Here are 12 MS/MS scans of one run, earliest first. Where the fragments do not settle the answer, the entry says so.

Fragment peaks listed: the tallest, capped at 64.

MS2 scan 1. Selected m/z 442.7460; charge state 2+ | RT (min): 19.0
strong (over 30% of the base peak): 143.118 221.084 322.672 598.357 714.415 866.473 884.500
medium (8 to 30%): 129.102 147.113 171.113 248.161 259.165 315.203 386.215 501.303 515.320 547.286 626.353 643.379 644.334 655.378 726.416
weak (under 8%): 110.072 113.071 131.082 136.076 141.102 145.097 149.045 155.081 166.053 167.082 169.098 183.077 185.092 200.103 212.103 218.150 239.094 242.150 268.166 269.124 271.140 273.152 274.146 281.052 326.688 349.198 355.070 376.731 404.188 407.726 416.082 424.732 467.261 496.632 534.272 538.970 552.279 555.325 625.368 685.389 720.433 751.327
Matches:
* QASPSVPAK (90%)
Mods: none
Elemental formula: C38H65N11O13
Annotated peaks: 598.36 (y6); 129.10 (y1-H2O); 315.20 (y3); 147.11 (y1); 501.30 (y5); 200.10 (b2); 183.08 (b2-NH3); 685.39 (y7); 218.15 (y2); 242.15 (y5-H2O^2); 269.12 (b3-H2O); 552.28 (b6-H2O)

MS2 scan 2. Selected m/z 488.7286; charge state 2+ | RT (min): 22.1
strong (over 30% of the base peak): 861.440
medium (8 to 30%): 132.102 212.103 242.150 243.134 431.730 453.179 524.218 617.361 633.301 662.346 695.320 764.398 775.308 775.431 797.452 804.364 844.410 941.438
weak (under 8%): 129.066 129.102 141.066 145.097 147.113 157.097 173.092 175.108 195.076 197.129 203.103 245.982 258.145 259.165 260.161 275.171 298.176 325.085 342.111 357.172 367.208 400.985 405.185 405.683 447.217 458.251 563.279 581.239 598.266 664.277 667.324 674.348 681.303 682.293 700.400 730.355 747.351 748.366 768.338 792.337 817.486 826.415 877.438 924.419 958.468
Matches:
* ATGNWGDQK (90%)
Mods: none
Elemental formula: C41H61N13O15
Annotated peaks: 804.36 (y7); 212.10 (b3-H2O); 633.30 (y5); 129.10 (y1-H2O); 145.10 (a2); 447.22 (y4); 747.35 (y6); 275.17 (y2); 258.15 (y2-NH3); 173.09 (b2); 147.11 (y1)

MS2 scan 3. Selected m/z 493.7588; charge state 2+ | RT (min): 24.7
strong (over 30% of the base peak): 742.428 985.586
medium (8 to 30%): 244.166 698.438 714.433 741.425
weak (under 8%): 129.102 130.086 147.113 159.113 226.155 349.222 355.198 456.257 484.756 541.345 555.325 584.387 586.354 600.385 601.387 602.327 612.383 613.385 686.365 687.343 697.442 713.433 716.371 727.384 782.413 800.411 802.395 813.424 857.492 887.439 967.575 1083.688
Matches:
* VSNMVHTAK (90%)
Mods: none
Elemental formula: C41H71N13O13S
Annotated peaks: 887.44 (y8); 129.10 (y1-H2O); 800.41 (y7); 147.11 (y1); 130.09 (y1-NH3); 555.33 (y5); 484.76 (parent-H2O^2); 686.37 (y6); 159.11 (a2); 456.26 (y4)

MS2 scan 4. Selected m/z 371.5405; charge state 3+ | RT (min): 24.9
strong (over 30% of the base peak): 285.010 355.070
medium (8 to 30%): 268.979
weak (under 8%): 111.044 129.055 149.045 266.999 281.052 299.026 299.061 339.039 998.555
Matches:
* STNHTQALLK (60%)
* anything else (40%)
Annotated peaks: -

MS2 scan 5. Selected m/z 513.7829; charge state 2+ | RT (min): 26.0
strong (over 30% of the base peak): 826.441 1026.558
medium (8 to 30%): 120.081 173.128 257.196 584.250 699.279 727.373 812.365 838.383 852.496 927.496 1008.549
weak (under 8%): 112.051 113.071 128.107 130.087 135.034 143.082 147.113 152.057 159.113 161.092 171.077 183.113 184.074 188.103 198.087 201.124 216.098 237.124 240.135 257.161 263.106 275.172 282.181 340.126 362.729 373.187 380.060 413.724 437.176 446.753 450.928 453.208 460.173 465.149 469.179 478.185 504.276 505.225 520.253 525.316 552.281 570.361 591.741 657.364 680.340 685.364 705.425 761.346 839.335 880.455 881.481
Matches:
* VTVSDHIQK (99%)
Mods: none
Elemental formula: C44H75N13O15
Annotated peaks: 1026.56 (parent); 826.44 (y7); 927.50 (y8); 727.37 (y6); 173.13 (a2); 201.12 (b2); 147.11 (y1); 130.09 (y1-NH3); 413.72 (y7^2); 525.32 (y4); 183.11 (b2-H2O); 880.46 (b8); 275.17 (y2); 257.16 (y2-H2O); 340.13 (internal-SDH); 282.18 (b3-H2O); 453.21 (internal-SDHI)

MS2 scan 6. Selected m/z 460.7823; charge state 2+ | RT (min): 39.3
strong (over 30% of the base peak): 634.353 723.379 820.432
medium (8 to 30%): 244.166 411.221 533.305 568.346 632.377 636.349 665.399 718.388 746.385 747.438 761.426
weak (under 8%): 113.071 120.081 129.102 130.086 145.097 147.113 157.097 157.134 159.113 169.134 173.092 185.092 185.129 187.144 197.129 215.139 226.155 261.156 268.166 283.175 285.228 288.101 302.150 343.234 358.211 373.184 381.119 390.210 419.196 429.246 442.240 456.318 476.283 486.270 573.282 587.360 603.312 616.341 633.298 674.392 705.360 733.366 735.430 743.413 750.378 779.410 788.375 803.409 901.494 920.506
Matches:
* LAAPPPINK (90%)
Mods: none
Elemental formula: C43H73N11O11
Annotated peaks: 665.40 (y6); 568.35 (y5); 157.13 (a2); 261.16 (y2); 185.13 (b2); 129.10 (y1-H2O); 130.09 (y1-NH3); 147.11 (y1)
Looks chimeric with: GTSSMIVPK, charge 2, m/z 460.25; its peaks: 244.17 (y2); 343.23 (y3); 456.32 (y4); 587.36 (y5); 674.39 (y6); 761.43 (y7)

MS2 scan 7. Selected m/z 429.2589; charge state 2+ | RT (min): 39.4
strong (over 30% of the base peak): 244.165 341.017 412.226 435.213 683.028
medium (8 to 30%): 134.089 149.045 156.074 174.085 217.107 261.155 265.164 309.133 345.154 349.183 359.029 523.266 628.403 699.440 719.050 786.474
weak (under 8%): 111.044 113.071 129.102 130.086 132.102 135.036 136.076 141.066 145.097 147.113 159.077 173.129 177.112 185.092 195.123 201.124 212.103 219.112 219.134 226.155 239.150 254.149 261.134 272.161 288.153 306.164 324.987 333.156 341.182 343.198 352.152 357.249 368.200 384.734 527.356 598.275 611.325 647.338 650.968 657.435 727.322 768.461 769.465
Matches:
* ASATVAIPK (99%)
Mods: none
Elemental formula: C38H68N10O12
Annotated peaks: 244.17 (y2); 699.44 (y7); 628.40 (y6); 786.47 (y8); 527.36 (y5); 272.16 (internal-ATV); 129.10 (y1-H2O); 159.08 (b2); 147.11 (y1); 343.20 (internal-ATVA); 226.16 (y2-H2O); 212.10 (b3-H2O); 130.09 (y1-NH3); 254.15 (internal-ATV-H2O); 357.25 (y3); 768.46 (y8-H2O); 384.73 (y8-H2O^2); 141.07 (b2-H2O)

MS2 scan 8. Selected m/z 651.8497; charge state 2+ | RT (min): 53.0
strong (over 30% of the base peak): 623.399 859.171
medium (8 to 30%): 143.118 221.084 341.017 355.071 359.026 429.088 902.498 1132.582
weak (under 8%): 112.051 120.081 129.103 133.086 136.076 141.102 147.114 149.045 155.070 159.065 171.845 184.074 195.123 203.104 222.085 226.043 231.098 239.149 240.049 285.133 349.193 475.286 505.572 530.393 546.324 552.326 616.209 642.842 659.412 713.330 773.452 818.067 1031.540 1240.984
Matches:
* AVTEENIASLQK (99%)
Mods: none
Elemental formula: C55H95N15O21
Annotated peaks: 1132.58 (y10); 902.50 (y8); 143.12 (a2); 546.32 (y5); 773.45 (y7); 1031.54 (y9); 475.29 (y4); 642.84 (parent-H2O^2); 129.10 (y1-H2O); 659.41 (y6); 147.11 (y1)

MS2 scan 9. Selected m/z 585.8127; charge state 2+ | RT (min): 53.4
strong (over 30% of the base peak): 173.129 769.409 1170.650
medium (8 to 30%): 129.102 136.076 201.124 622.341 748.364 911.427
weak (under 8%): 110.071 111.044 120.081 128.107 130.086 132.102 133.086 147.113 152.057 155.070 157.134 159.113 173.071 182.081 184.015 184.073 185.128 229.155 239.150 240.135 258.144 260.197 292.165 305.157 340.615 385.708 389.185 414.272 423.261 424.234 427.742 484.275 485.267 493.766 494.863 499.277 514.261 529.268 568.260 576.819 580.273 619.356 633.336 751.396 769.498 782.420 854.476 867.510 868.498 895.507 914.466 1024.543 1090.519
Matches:
* KQYNVDYKL (90%)
Mods: none
Elemental formula: C54H83N13O16
Annotated peaks: 748.36 (b6); 911.43 (b7); 136.08 (Imm-Y); 914.47 (y7); 260.20 (y2); 423.26 (y3); 751.40 (y6); 239.15 (b2-H2O); 633.34 (b5); 240.14 (b2-NH3); 132.10 (y1)

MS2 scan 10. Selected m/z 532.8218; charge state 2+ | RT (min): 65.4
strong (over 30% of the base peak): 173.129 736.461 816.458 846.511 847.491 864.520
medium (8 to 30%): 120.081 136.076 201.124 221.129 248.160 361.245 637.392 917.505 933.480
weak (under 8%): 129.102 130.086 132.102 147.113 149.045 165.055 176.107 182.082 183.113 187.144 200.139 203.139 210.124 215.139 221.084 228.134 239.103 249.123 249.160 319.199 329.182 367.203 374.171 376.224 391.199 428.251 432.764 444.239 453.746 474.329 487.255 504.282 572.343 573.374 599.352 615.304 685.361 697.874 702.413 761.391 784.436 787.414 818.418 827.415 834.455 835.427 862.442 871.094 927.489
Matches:
* TVQVYIITK (99%)
Mods: none
Elemental formula: C50H85N11O14
Annotated peaks: 864.52 (y7); 173.13 (a2); 846.51 (y7-H2O); 736.46 (y6); 847.49 (y7-NH3); 637.39 (y5); 361.25 (y3); 201.12 (b2); 136.08 (Imm-Y); 248.16 (y2); 474.33 (y4); 129.10 (y1-H2O); 329.18 (b3); 504.28 (internal-QVYI); 228.13 (internal-VQ); 391.20 (internal-QVY); 183.11 (b2-H2O); 147.11 (y1); 432.76 (y7^2); 200.14 (internal-VQ-CO); 376.22 (internal-VYI); 319.20 (y5^2); 130.09 (y1-NH3); 187.14 (internal-IT-CO); 428.25 (b4); 215.14 (internal-IT)
Looks chimeric with: FTNERLTAL, charge 2, m/z 532.79; its peaks: 132.10 (y1); 203.14 (y2); 249.12 (b2); 573.37 (y5); 702.41 (y6); 761.39 (b6); 816.46 (y7); 862.44 (b7); 917.51 (y8); 933.48 (b8)

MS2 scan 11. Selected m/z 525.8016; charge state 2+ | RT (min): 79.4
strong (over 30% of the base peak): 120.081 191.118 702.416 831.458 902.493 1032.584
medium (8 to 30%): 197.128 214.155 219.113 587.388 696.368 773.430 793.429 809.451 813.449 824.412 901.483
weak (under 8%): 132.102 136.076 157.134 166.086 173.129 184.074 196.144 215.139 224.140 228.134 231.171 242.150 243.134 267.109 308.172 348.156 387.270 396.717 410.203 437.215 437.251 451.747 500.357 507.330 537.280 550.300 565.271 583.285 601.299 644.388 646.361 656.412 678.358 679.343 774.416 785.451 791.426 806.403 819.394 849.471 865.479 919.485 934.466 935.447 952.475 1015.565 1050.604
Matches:
* QLLGLHEQL (98%)
Mods: none
Elemental formula: C47H79N13O14
Annotated peaks: 809.45 (y7); 696.37 (y6); 901.48 (b8-H2O); 773.43 (b7-H2O); 214.16 (a2); 242.15 (b2); 679.34 (y6-NH3); 678.36 (y6-H2O); 132.10 (y1); 774.42 (b7-NH3); 243.13 (y2-NH3); 644.39 (b6-H2O); 507.33 (b5-H2O); 396.72 (y7-NH3^2); 224.14 (b2-H2O)
Looks chimeric with: FAEDSLRVI, charge 2, m/z 525.29; its peaks: 219.11 (b2); 231.17 (y2); 348.16 (b3); 387.27 (y3); 500.36 (y4); 587.39 (y5); 702.42 (y6); 819.39 (b7); 831.46 (y7); 902.49 (y8)

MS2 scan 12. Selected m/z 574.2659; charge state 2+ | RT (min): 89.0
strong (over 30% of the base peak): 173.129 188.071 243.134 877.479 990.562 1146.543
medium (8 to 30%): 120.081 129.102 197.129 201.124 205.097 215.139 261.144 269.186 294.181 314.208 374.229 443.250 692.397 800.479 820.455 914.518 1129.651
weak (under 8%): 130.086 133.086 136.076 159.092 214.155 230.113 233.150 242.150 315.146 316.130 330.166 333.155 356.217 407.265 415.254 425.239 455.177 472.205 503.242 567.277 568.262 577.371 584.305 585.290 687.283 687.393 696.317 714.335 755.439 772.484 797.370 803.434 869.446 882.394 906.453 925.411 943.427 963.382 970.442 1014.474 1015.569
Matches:
* QIDDLETQW (90%)
Mods: none
Elemental formula: C50H74N12O19
Annotated peaks: 205.10 (y1); 159.09 (Imm-W); 316.13 (y2-NH3); 714.34 (b6); 925.41 (b8-H2O); 214.16 (a2); 315.15 (y2-H2O); 797.37 (b7-H2O); 455.18 (b4-NH3); 696.32 (b6-H2O); 472.21 (b4); 567.28 (b5-H2O); 585.29 (b5); 242.15 (b2); 568.26 (b5-NH3); 333.16 (y2); 943.43 (b8)
Looks chimeric with: GVIGQDGLLFK, charge 2, m/z 573.83; its peaks: 294.18 (y2); 407.27 (y3); 577.37 (y5); 692.40 (y6); 820.46 (y7); 877.48 (y8); 990.56 (y9)

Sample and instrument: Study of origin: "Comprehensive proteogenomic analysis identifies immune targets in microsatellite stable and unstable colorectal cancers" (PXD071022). Organism: Homo sapiens. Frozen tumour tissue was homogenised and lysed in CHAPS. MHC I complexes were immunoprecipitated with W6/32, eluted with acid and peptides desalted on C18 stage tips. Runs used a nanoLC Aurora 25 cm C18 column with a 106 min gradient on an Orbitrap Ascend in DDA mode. Recorded for this sample: material: primary tumor tissue (colon); clinical group: gastrointestinal stromal tumor; extract: HLA class I peptides (W6/32 immunoprecipitation). No enzymatic digestion preceded the measurement of these peptides. MS/MS acquired on Orbitrap Ascend.